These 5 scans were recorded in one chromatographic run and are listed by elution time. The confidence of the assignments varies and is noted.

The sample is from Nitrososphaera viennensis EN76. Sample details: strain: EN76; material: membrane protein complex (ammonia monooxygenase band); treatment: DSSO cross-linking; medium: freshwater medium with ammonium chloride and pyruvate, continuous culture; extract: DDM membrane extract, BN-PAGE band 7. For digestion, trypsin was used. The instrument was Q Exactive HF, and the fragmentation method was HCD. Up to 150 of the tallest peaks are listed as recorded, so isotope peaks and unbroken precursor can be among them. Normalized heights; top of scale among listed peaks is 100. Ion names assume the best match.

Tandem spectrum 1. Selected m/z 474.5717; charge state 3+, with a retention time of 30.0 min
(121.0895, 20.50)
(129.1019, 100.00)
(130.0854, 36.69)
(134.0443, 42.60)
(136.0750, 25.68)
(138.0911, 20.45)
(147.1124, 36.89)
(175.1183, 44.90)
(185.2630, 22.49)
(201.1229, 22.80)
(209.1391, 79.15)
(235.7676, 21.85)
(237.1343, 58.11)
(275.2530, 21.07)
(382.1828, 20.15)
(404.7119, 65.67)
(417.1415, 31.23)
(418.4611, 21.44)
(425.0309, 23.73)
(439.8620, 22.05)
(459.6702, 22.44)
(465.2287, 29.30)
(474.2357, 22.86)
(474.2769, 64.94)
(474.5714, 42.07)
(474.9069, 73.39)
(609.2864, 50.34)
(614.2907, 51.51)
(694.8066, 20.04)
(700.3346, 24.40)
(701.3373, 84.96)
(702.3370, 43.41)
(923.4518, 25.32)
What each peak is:
147.11,y1
609.29,y5
404.71,y7(2+)
923.45,y8
237.13,b2
614.29,b5
129.10,y1-H2O
130.09,y1-NH3
201.12,y2-NH3
382.18,b3-H2O
209.14,a2
474.57,precursor(3+)
136.08,imm(Y)
Match: HVYVDAKDEFAK (high)
Elemental formula: C65H96N16O20
Explained intensity: 48%
Taxon: Nitrososphaera viennensis
Neutral mass: 1420.693 Da

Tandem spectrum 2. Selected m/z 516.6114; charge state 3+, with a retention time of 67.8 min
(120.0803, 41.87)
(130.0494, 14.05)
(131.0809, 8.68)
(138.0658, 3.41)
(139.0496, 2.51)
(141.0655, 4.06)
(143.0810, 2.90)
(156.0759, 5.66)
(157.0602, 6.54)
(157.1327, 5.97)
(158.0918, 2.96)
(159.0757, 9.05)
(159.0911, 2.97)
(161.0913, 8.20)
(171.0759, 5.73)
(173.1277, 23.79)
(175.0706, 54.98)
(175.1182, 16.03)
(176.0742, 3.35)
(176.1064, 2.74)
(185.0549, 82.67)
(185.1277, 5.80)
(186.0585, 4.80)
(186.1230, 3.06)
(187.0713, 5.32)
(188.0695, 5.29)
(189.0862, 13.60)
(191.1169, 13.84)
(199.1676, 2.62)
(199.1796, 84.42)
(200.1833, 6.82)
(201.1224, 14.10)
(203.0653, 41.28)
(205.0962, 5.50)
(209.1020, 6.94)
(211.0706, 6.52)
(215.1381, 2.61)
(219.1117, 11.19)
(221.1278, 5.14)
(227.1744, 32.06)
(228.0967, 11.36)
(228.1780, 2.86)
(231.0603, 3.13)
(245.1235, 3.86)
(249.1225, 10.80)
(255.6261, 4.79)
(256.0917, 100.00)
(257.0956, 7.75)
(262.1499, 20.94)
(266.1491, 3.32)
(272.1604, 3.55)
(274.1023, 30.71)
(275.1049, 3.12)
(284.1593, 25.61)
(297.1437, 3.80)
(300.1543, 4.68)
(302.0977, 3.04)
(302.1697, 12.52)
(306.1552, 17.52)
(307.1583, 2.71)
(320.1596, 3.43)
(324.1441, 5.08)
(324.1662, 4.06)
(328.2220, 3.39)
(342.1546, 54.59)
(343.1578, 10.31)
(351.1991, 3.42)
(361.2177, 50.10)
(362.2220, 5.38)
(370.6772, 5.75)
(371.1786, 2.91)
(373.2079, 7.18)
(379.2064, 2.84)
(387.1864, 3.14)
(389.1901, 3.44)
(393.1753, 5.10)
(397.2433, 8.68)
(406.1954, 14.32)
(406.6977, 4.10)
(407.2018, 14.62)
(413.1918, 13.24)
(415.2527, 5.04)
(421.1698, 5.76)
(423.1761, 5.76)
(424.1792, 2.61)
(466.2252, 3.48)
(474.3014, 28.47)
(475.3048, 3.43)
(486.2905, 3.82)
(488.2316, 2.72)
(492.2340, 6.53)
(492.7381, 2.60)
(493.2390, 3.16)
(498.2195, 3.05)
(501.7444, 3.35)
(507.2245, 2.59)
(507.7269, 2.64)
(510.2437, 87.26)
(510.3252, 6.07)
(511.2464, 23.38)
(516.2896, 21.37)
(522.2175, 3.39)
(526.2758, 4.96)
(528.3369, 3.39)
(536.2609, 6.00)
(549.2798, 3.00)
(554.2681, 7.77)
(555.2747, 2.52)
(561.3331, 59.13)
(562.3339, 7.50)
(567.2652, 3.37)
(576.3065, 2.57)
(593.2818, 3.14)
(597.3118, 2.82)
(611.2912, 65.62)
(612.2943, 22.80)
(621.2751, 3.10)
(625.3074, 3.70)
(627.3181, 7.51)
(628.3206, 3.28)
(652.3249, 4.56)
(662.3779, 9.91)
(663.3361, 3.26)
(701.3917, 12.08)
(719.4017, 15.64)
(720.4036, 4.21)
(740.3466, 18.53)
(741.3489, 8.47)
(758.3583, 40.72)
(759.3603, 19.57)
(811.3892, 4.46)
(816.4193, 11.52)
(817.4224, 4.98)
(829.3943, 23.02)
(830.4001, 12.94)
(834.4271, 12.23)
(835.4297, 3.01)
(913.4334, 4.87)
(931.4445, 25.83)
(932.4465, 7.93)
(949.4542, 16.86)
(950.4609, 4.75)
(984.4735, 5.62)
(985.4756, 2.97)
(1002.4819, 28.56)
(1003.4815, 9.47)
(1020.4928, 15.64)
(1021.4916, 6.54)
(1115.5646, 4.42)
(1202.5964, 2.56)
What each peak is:
175.12,y1
262.15,y2
361.22,y3
474.30,y4
561.33,y5
662.38,y6
719.40,y7
834.43,y8
949.45,y9
1020.49,y10
227.17,b2
328.22,b3
415.25,b4
528.34,b5
158.09,y1-NH3
245.12,y2-NH3
701.39,y7-H2O
351.20,y7-H2O(2+)
816.42,y8-H2O
931.44,y9-H2O
466.23,y9-H2O(2+)
1002.48,y10-H2O
501.74,y10-H2O(2+)
1115.56,y11-H2O
1202.60,y12-H2O
652.32,y13-H2O(2+)
397.24,b4-H2O
510.33,b5-H2O
199.18,a2
256.09,int DGT-H2O
272.16,int SLA
274.10,int DGT
284.16,int ITS-H2O
300.15,int LAD
302.10,int ADD
302.17,int ITS
373.21,int TSLA
387.19,int SLAD
200.18,a2 M+1
228.18,b2 M+1
257.10,int DGT-H2O M+1
275.10,int DGT M+1
362.22,y3 M+1
475.30,y4 M+1
562.33,y5 M+1
720.40,y7 M+1
817.42,y8-H2O M+1
835.43,y8 M+1
932.45,y9-H2O M+1
950.46,y9 M+1
1003.48,y10-H2O M+1
1021.49,y10 M+1
Match: IITSLADDGTSLVSR (very high)
Elemental formula: C65H114N18O25
Explained intensity: 41%
Taxon: Nitrososphaera viennensis
Neutral mass: 1546.812 Da

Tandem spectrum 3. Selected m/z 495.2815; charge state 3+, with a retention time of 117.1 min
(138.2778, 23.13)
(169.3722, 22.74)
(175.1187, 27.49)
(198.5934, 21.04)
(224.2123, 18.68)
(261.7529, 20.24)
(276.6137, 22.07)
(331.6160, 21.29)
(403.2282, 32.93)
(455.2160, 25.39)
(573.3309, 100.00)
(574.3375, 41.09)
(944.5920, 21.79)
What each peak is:
175.12,y1
403.23,y3
573.33,y5
574.34,y5 M+1
Match: IDEVLELVGLLDR (high)
Elemental formula: C66H114N16O22
Explained intensity: 51%
Taxon: Nitrososphaera viennensis
Neutral mass: 1482.823 Da

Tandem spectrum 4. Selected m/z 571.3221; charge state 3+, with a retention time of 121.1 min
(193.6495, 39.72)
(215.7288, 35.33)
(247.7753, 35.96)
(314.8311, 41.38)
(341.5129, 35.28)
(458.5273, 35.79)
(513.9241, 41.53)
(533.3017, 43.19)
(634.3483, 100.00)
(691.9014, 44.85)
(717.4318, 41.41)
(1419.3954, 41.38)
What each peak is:
533.30,y5
634.35,y6
Match: LPDVAGVVVEVTALSSR (low)
Neutral mass: 1710.944 Da

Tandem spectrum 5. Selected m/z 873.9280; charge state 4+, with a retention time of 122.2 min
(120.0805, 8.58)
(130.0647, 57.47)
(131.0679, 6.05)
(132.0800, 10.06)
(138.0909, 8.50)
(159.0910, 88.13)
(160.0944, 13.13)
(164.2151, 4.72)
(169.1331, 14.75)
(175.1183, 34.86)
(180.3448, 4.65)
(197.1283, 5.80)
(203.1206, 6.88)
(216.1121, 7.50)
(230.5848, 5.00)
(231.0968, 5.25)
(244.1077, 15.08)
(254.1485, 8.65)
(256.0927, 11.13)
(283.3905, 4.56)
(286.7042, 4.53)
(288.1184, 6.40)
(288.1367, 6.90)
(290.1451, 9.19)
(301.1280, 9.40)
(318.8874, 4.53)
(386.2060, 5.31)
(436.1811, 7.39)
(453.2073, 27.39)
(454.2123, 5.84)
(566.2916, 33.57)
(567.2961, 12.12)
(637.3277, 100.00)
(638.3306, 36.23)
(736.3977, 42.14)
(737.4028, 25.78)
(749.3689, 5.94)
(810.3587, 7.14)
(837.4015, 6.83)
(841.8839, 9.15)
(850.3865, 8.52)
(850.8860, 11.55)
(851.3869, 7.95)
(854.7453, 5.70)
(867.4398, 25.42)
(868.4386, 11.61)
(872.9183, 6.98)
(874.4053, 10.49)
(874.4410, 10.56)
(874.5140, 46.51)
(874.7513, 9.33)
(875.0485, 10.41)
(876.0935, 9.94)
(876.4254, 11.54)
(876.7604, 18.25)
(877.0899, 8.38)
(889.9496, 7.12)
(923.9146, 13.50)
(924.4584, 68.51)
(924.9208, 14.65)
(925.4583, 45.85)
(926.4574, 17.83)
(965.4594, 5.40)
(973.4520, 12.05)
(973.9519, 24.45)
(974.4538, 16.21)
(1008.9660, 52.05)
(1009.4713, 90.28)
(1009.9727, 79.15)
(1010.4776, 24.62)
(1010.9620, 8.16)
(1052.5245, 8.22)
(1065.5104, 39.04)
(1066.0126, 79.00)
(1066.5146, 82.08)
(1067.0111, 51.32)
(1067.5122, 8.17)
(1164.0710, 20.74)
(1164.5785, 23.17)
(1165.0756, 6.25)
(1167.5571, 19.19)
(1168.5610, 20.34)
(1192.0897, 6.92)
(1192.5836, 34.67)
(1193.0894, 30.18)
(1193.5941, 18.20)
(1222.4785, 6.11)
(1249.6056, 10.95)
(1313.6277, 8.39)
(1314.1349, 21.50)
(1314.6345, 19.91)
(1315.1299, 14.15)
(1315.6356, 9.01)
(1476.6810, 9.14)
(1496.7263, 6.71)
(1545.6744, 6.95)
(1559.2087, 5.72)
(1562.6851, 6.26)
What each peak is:
175.12,y1
290.15,y2
453.21,y3
566.29,y4
637.33,y5
736.40,y6
867.44,y7
924.46,y8
1167.56,y10
850.39,b14(2+)
923.91,b15(2+)
973.45,b16(2+)
1008.97,b17(2+)
1065.51,b18(2+)
1192.09,b21(2+)
1313.63,b23(2+)
876.09,b23(3+)
436.18,y3-NH3
1249.61,y11-NH3
256.09,b3-H2O
169.13,int PV-CO
197.13,int PV
216.11,int GW-CO
244.11,int GW
254.15,int PVG
288.14,int GMV
301.13,int GWG
120.08,imm(F)
159.09,imm(W)
160.09,imm(W) M+1
454.21,y3 M+1
567.30,y4 M+1
638.33,y5 M+1
737.40,y6 M+1
850.89,b14(2+) M+1
851.39,b14(2+) M+2
868.44,y7 M+1
876.43,b23(3+) M+1
876.76,b23(3+) M+2
877.09,b23(3+) M+3
925.46,y8 M+1
926.46,y8 M+2
973.95,b16(2+) M+1
974.45,b16(2+) M+2
1009.47,b17(2+) M+1
1009.97,b17(2+) M+2
1010.48,b17(2+) M+3
1066.01,b18(2+) M+1
1066.51,b18(2+) M+2
1067.01,b18(2+) M+3
1168.56,y10 M+1
1314.13,b23(2+) M+1
1314.63,b23(2+) M+2
1315.13,b23(2+) M+3
Match: DSAFTPAHWWLYSHFVALPVGWGMVAIYDR (very high)
Elemental formula: C169H230N40O40S
Explained intensity: 74%
Neutral mass: 3491.683 Da